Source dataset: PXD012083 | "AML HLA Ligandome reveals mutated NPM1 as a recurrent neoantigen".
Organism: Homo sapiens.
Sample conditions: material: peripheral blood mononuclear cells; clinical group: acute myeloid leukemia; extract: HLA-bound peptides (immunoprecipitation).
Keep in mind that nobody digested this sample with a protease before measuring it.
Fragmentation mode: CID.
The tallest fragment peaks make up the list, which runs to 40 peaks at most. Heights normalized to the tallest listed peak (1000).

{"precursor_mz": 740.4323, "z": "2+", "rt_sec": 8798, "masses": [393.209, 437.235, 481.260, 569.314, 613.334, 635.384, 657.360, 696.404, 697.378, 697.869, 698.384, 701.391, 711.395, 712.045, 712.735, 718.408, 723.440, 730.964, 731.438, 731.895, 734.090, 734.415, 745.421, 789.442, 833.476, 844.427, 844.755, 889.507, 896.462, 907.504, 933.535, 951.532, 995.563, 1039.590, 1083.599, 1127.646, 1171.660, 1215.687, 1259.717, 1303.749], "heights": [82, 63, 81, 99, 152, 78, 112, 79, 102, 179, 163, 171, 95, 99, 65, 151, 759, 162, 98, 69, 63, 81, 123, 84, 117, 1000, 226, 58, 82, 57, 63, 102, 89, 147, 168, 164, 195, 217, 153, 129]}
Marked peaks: nothing assigned
Ranking: no confident match
Precursor neutral mass: 1478.850 Da